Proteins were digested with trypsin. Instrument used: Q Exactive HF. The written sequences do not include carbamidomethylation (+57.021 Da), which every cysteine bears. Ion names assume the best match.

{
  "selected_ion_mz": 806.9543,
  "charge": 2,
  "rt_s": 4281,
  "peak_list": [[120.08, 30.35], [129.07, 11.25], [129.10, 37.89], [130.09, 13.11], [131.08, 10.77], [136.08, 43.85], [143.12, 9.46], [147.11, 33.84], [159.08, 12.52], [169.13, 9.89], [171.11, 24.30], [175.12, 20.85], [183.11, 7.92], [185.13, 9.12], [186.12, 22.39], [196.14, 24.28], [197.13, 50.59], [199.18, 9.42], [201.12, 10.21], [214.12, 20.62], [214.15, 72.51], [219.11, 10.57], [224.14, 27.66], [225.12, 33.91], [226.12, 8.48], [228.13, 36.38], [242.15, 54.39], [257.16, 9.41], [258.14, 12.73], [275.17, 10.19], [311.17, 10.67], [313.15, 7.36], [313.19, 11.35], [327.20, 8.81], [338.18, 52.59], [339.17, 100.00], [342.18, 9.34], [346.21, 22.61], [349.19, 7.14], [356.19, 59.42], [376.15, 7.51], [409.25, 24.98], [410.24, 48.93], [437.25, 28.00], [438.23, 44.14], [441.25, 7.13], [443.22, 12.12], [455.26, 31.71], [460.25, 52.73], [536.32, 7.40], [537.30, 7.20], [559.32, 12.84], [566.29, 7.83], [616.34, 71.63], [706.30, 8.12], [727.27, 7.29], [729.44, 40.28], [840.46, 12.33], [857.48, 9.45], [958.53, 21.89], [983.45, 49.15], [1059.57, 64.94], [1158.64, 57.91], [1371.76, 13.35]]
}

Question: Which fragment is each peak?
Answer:
ion	m/z
y(1)	147.11
y(2)	275.17
y(3)	346.21
y(4)	460.25
y(5)	559.32
y(6)	616.34
y(8)	857.48
y(9)	958.53
y(10)	1059.57
y(11)	1158.64
y(13)	1371.76
b(2)	242.15
b(3)	356.19
b(4)	455.26
y(1)-H2O	129.10
y(1)-NH3	130.09
y(2)-H2O	257.16
y(2)-NH3	258.14
y(4)-NH3	443.22
y(8)-NH3	840.46
b(2)-H2O	224.14
b(2)-NH3	225.12
b(3)-H2O	338.18
b(3)-NH3	339.17
b(4)-H2O	437.25
b(4)-NH3	438.23
b(5)-H2O	536.32
b(5)-NH3	537.30
a(2)	214.15
int. LG-CO	143.12
int. LG	171.11
int. VT-H2O	183.11
int. NV-CO	186.12
int. VT	201.12
int. NV	214.12
int. LN	228.13
int. NVV	313.19
int. LNV	327.20
int. GVNA	342.18

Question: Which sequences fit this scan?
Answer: QLNVVTTQLGVNAQK, secure, 99%

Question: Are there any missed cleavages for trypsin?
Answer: Missed cleavages: none.